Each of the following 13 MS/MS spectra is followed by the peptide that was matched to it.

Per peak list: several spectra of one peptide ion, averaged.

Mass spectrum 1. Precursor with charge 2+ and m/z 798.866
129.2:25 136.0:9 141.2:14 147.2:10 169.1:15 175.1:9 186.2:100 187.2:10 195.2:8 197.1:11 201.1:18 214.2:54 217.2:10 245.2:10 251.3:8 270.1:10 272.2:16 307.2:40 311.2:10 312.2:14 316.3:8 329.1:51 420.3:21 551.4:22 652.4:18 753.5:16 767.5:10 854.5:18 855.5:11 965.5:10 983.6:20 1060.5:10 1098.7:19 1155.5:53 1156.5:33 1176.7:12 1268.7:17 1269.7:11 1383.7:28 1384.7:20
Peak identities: 147.2 (y1+ +K), 307.2 (y2+ +C(cam)), 420.3 (y3+ +I), 551.4 (y4+ +M), 652.4 (y5+ +T), 753.5 (y6+ +T), 854.5 (y7+ +T), 983.6 (y8+ +E), 1098.7 (y9+ +D), 1155.5 (y10+ +G), 1268.7 (y11+ +L), 1383.7 (y12+ +D), 214.2 (b2+ +NV), 329.1 (b3+ +D), 129.2 (y1-H2O+), 965.5 (y8-H2O+), 197.1 (b2-NH3+), 311.2 (b3-H2O+), 312.2 (b3-NH3+), 186.2 (a2+), 855.5 (y7+ M+1), 1156.5 (y10+ M+1), 1269.7 (y11+ M+1), 1384.7 (y12+ M+1)
Putative IDs:
#1 NVDLGDETTTMIC(cam)K (confident)

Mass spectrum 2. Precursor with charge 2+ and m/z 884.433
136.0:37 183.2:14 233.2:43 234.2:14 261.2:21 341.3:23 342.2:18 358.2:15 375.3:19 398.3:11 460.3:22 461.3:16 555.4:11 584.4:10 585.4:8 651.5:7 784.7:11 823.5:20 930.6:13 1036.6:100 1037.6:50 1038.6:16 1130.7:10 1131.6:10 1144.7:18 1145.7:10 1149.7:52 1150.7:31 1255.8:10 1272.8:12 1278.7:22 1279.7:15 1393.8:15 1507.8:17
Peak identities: 1036.6 (y9+), 1149.7 (y10+ +L), 1278.7 (y11+ +E), 1507.8 (y13+ +ND), 261.2 (b2+ +LF), 233.2 (a2+), 358.2 (b3-NH3+ or y3-NH3+), 375.3 (b3+ or y3+), 1393.8 (y12+ or b12+), 1037.6 (y9+ M+1), 1150.7 (y10+ M+1), 1279.7 (y11+ M+1)
Putative IDs:
#1 LFNDELTLDNMSISR (fairly confident)

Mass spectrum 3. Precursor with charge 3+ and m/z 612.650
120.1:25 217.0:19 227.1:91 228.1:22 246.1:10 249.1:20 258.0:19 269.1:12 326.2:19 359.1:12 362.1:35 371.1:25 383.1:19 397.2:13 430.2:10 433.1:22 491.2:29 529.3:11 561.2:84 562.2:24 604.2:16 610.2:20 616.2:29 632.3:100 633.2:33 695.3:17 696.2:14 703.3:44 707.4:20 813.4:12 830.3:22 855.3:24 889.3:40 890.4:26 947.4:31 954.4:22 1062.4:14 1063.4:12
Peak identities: 362.1 (y4+), 433.1 (y5+ +A), 561.2 (y7+ +AG), 632.3 (y8+ +A), 703.3 (y9+ +A), 889.3 (y11+ +DA), 227.1 (b2+ +LL), 326.2 (b3+ +V), 947.4 (b10+), 1062.4 (b11+ +D), 529.3 (y13-H2O++), 616.2 (y15-H2O++), 830.3 (b9-H2O+), 217.0 (y2-NH3+ or y5++), 562.2 (y7+ M+1), 633.2 (y8+ M+1), 890.4 (y11+ M+1), 1063.4 (b11+ M+1)
Putative IDs:
#1 LLVSSSSSSVDAAAAGAGASK (fairly confident)

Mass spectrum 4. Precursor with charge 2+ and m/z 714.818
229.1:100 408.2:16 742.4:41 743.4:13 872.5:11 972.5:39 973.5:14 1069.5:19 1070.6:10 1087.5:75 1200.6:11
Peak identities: 742.4 (y6+), 972.5 (y8+ +TE), 1087.5 (y9+ +D), 1200.6 (y10+ +I), 229.1 (b3+ +NGG), 1069.5 (y9-H2O+), 743.4 (y6+ M+1), 973.5 (y8+ M+1), 1070.6 (y9-H2O+ M+1)
Putative IDs:
#1 NGGIDTEGDYPYK (fairly confident)

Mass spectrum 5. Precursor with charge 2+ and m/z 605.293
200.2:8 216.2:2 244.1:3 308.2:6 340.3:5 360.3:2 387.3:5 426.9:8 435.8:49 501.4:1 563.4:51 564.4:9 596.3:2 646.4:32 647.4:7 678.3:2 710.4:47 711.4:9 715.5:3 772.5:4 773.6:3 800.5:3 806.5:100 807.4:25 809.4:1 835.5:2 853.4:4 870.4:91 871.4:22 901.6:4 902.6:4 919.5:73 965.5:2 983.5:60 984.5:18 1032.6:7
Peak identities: 563.4 (y5+), 710.4 (y6+ +M(ox)), 870.4 (y7+ +C(cam)), 435.8 (y7++), 983.5 (y8+ +I), 340.3 (b3+ +LLI), 647.4 (b5+ +C(cam)M(ox)), 360.3 (y3-NH3+), 853.4 (y7-NH3+), 426.9 (y7-H2O++), 965.5 (y8-H2O+), 596.3 (parent-H2O++), 564.4 (y5+ M+1), 711.4 (y6+ M+1), 871.4 (y7+ M+1), 984.5 (y8+ M+1)
Putative IDs:
#1 LLIC(cam)M(ox)GEAMR (fairly confident)

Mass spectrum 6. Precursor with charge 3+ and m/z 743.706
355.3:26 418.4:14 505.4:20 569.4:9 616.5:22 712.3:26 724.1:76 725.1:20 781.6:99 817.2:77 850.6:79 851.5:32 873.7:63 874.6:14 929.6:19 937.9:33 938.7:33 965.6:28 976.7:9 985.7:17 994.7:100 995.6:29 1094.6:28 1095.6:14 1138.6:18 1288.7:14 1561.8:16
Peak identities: 418.4 (y4+), 505.4 (y5+ +S), 850.6 (y8+ +PTF), 965.6 (y9+ +D), 1094.6 (y10+ +E), 616.5 (y11++ +H), 1288.7 (y12+ +G), 724.1 (y14++ +GT), 1561.8 (y15+ +N(deam)), 781.6 (y15++), 817.2 (y16++ +A), 873.7 (y17++ +L), 937.9 (y18++ +E), 994.7 (y19++ +L), 355.3 (b3+ +LQL), 985.7 (y19-H2O++), 569.4 (a5+), 851.5 (y8+ M+1), 1095.6 (y10+ M+1)
Putative IDs:
#1 LQLELAN(deam)GTGHEDPTFSSIAK (confident)

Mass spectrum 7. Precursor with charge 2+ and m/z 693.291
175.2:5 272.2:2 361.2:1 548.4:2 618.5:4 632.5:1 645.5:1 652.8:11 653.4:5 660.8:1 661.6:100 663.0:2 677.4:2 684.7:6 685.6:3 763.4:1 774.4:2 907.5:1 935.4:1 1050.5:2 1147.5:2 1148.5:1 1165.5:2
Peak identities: 175.2 (y1+ +R), 272.2 (b2+ +RD), 548.4 (b4+ +FE), 677.4 (b5+ +E), 935.4 (b8+ +NGS)
Putative IDs:
#1 RDFEENGSM(ox)ER (fairly confident)

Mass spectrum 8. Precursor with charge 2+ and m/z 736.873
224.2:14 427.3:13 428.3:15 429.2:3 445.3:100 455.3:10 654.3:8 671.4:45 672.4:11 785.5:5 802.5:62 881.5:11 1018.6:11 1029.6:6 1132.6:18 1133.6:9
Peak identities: 445.3 (y4+), 802.5 (y7+ +PIF), 1018.6 (y9+ +TD), 1132.6 (y10+ +N), 455.3 (b5+), 671.4 (b7+ +TD), 881.5 (b9+ +PI), 428.3 (y4-NH3+), 785.5 (y7-NH3+), 224.2 (b3-H2O+), 654.3 (b7-NH3+), 427.3 (a5+ or y4-H2O+), 429.2 (y4-NH3+ M+1), 672.4 (b7+ M+1), 1133.6 (y10+ M+1)
Putative IDs:
#1 PGSVNTDPIFPSNK (fairly confident)

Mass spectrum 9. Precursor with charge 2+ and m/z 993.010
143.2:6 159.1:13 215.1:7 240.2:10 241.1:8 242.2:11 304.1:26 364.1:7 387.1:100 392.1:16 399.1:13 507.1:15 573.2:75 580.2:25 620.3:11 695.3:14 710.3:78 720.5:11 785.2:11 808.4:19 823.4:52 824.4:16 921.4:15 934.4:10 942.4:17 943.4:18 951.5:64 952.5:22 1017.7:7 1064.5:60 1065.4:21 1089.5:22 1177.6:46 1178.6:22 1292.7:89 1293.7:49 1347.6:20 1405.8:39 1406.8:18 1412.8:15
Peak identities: 387.1 (y3+ +PDR), 573.2 (y4+ +W), 710.3 (y5+ +H), 823.4 (y6+ +I), 951.5 (y7+ +Q), 1064.5 (y8+ +L), 1177.6 (y9+ +L), 1292.7 (y10+ +D), 1405.8 (y11+ +I), 785.2 (y12++ +Y), 580.2 (b5+), 808.4 (b7+ +ID), 921.4 (b8+ +L), 1412.8 (b12+), 934.4 (y7-NH3+), 399.1 (b4-H2O+), 159.1 (imm(W)), 824.4 (y6+ M+1), 952.5 (y7+ M+1), 1065.4 (y8+ M+1), 1178.6 (y9+ M+1), 1293.7 (y10+ M+1), 1406.8 (y11+ M+1)
Putative IDs:
#1 LSTDYIDLLQIHWPDR (confident)

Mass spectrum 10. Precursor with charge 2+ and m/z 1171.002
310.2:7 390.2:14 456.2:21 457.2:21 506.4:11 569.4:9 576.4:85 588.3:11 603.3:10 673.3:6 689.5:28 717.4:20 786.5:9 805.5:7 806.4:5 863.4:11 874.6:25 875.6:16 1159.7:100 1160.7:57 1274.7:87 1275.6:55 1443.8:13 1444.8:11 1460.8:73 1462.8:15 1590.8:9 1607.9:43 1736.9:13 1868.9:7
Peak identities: 576.4 (y5+), 689.5 (y6+ +I), 874.6 (y8+ +AN), 1159.7 (y11+ +GNN), 1274.7 (y12+ +D), 1460.8 (y13+ +W), 1607.9 (y14+ +F), 1736.9 (y15+ +E), 786.5 (y7-NH3+), 1443.8 (y13-NH3+), 1590.8 (y14-NH3+), 456.2 (b4-H2O+), 457.2 (b4-NH3+), 588.3 (b5-NH3+), 717.4 (b6-NH3+), 863.4 (b7-H2O+), 875.6 (y8+ M+1), 1160.7 (y11+ M+1), 1275.6 (y12+ M+1), 1444.8 (y13-NH3+ M+1)
Putative IDs:
#1 NTEEMEFWDGNNANIAQMAR (fairly confident)

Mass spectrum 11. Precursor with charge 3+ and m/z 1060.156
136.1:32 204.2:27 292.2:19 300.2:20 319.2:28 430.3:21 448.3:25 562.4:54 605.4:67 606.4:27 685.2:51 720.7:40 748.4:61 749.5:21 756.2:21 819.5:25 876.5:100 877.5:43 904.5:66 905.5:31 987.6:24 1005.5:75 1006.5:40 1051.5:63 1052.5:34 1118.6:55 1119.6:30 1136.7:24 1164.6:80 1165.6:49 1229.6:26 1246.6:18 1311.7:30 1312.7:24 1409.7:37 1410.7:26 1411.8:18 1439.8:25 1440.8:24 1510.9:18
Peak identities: 204.2 (y2+ +GK), 319.2 (y3+ +D), 448.3 (y4+ +E), 562.4 (y5+ +N), 748.4 (y6+ +W), 819.5 (y7+ +A), 876.5 (y8+ +G), 1005.5 (y9+ +E), 1118.6 (y10+ +I), 1246.6 (y11+ +Q), 1409.7 (y12+ +Y), 605.4 (b4+), 904.5 (b7+ +PSD), 1051.5 (b8+ +F), 1164.6 (b9+ +I), 1311.7 (b10+ +F), 685.2 (b11++ +G), 1439.8 (b12+ +A), 720.7 (b12++), 1510.9 (b13+ +A), 756.2 (b13++), 987.6 (y9-H2O+), 1229.6 (y11-NH3+), 1136.7 (a9+), 430.3 (y4-H2O+ or a3+), 136.1 (imm(Y)), 606.4 (b4+ M+1), 749.5 (y6+ M+1), 877.5 (y8+ M+1), 905.5 (b7+ M+1), 1006.5 (y9+ M+1), 1052.5 (b8+ M+1), 1119.6 (y10+ M+1), 1165.6 (b9+ M+1), 1312.7 (b10+ M+1), 1410.7 (y12+ M+1), 1440.8 (b12+ M+1)
Putative IDs:
#1 RDWFPSDFIFGAATSAYQIEGAWNEDGK (confident)
From protein: 4-hydroxy-7-methoxy-3-oxo-3,4-dihydro-2H-1,4-benzoxazin-2-yl glucoside beta-D-glucosidase 2, chloroplastic (GLU2, Q41761) | Species: Zea mays

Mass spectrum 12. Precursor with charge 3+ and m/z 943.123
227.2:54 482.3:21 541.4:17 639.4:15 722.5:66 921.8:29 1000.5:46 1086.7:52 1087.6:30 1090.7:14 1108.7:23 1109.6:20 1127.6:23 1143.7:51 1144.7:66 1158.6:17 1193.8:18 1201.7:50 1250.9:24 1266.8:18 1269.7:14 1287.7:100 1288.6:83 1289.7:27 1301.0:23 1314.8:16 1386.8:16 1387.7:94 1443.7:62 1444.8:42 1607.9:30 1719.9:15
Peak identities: 722.5 (y6+), 1143.7 (y11+), 1287.7 (y13+ +SG), 1386.8 (y14+ +V), 1443.7 (y15+ +G), 1719.9 (y17+ +LY), 1193.8 (y23++), 1250.9 (y24++ +N), 1301.0 (y25++ +T), 227.2 (b2+ +LL), 541.4 (b5+ +TNV), 1108.7 (b10+), 1269.7 (y13-H2O+), 639.4 (b6-NH3+), 1090.7 (b10-H2O+), 1086.7 (y10+ or y21++), 1109.6 (b10+ M+1), 1288.6 (y13+ M+1), 1444.8 (y15+ M+1)
Putative IDs:
#1 LLTNVDEEGHLYGVSGGSGGYAETVFR (fairly confident)

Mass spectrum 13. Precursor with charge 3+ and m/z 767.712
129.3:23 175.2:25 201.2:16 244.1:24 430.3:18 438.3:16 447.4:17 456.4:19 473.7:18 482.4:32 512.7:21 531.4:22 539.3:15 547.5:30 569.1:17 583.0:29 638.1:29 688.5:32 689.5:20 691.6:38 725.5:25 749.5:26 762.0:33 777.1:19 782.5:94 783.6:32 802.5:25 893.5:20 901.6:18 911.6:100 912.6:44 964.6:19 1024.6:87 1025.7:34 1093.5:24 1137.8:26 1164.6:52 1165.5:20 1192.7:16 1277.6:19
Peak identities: 175.2 (y1+ +R), 430.3 (y4+ +GVV), 531.4 (y5+ +T), 725.5 (y7+ +GH), 782.5 (y8+ +G), 911.6 (y9+ +E), 456.4 (y9++), 1024.6 (y10+ +L), 1137.8 (y11+ +I), 777.1 (y16++), 691.6 (y21+++), 482.4 (b4+), 539.3 (b5+ +G), 749.5 (b7+ +PI), 893.5 (b9+ +GS), 447.4 (b9++), 964.6 (b10+ +A), 1093.5 (b11+ +E), 547.5 (b11++), 1164.6 (b12+ +A), 583.0 (b12++), 1277.6 (b13+ +I), 901.6 (y19-H2O++), 762.0 (parent-H2O+++), 783.6 (y8+ M+1), 912.6 (y9+ M+1), 1025.7 (y10+ M+1), 1165.5 (b12+ M+1)
Putative IDs:
#1 NDHDGPIGSAEAILEGGHTGVVR (confident)

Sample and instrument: The material is from Zea mays. Peptide fragmentation: HCD. MS2 resolution: low (0.5 m/z tolerance).